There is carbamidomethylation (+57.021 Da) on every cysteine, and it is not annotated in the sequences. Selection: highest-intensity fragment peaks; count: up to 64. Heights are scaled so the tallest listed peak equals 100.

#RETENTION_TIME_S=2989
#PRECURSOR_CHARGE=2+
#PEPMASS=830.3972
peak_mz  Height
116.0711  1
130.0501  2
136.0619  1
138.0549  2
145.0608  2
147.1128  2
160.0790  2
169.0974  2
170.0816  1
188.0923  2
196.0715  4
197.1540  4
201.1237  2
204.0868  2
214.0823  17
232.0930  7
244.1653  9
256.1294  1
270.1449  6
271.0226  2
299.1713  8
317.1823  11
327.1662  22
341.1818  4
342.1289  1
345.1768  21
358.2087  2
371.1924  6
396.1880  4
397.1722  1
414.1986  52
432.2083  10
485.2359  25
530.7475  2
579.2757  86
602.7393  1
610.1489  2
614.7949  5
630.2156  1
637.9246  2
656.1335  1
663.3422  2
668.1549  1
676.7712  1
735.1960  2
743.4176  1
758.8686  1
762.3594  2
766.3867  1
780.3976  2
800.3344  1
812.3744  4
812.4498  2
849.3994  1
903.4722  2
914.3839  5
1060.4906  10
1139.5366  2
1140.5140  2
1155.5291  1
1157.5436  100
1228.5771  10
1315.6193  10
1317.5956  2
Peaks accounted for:
b1 145.0608
y1 147.1128
internal AP 169.0974
internal SL 201.1237
b2-H2O 214.0823
b2 232.0930
y2 244.1653
internal SAP 256.1294
a3 317.1823
b3-H2O 327.1662
y3-NH3 341.1818
b3 345.1768
y3 358.2087
internal PPNS 396.1880
b4-H2O 414.1986
b4 432.2083
b5-H2O 485.2359
y10^2 530.7475
y11^2 579.2757
y12^2 614.7949
y7 762.3594
y8 849.3994
y10 1060.4906
y11-H2O 1139.5366
y11-NH3 1140.5140
b12-H2O 1155.5291
y11 1157.5436
y12 1228.5771
y13 1315.6193
Best hit: [Carbamyl]-TSLSAPPNSSSTENPK (99%)
Precursor error: +3.1 ppm | Taxon: Homo sapiens | Precursor neutral mass: 1658.780 Da | Order taken from the database: P7-N8, S10-E13

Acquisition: Taxonomy: Homo sapiens. Conditions of this sample: material: cells; strain: 143B.TK- and its rho0 derivative (mixed); method: SILAC labelling, Q Exactive; silac mix: rho0 cells versus parental 143B.TK- cells. Protease used: trypsin. Precursors were fragmented using HCD.